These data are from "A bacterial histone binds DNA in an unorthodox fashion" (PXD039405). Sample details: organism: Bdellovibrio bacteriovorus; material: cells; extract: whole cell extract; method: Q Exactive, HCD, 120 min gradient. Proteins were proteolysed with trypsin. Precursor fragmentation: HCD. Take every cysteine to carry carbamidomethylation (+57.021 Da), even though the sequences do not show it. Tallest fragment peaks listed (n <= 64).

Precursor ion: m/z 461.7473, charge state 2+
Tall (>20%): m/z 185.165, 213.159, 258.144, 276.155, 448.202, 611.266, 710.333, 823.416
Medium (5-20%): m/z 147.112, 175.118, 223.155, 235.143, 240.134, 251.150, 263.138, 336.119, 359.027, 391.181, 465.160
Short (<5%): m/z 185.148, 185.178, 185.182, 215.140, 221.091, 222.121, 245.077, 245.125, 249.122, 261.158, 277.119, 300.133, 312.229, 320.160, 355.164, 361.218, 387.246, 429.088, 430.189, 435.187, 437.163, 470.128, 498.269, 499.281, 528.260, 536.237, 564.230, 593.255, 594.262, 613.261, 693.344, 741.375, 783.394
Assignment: VLVYGDEK, probability 99%
Mods: none
Elemental formula: C42H67N9O14
Calculated monoisotopic mass: 921.4807 Da
Precursor error: -0.8 ppm
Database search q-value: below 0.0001
Observed mass: 921.480 Da
Stretches of unproven order: none
Assignments: 185.165 -> a2, 710.333 -> y6, 611.266 -> y5, 213.159 -> b2, 448.202 -> y4, 276.155 -> y2, 258.144 -> y2-H2O, 823.416 -> y7, 336.119 -> int(YGD), 235.143 -> int(VY-CO), 465.160 -> int(YGDE), 391.181 -> y3, 263.138 -> int(VY), 147.112 -> y1, 435.187 -> int(VYGD), 245.077 -> int(DE), 430.189 -> y4-H2O, 593.255 -> y5-H2O, 312.229 -> b3, 320.160 -> int(VYG), 221.091 -> int(YG)